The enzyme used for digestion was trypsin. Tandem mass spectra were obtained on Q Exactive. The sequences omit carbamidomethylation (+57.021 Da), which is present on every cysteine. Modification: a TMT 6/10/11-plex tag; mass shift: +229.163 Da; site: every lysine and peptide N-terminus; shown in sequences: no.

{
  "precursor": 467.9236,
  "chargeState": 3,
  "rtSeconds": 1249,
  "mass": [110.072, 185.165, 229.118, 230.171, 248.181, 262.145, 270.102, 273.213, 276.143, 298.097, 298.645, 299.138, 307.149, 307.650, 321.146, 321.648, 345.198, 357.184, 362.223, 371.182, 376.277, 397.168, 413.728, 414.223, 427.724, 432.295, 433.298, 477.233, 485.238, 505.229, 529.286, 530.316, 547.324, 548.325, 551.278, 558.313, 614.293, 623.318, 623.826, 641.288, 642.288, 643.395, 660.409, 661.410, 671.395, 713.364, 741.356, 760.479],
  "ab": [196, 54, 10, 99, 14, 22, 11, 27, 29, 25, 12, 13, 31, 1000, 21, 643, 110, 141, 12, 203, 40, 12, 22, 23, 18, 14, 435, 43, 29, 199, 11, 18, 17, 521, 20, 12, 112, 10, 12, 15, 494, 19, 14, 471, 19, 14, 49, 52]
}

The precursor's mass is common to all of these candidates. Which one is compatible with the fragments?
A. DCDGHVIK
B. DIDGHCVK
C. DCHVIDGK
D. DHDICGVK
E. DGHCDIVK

Best fit: C

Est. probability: 0.99
Peak assignments: y1 (376.28); y2 (433.30); y3 (548.33); y4 (661.41); y5 (760.48); y7^2 (529.29); b1 (345.20); b2 (505.23); b3 (642.29); b3^2 (321.65); b4 (741.36); b4^2 (371.18); b5^2 (427.72); b6^2 (485.24); y3-H2O (530.32); y4-H2O (643.40); a2 (477.23); a3 (614.29); a4 (713.36); internal ID (229.12); internal CH-CO (270.10); internal CH (298.10); internal CHV (397.17); imm H (110.07); whole tag (230.17)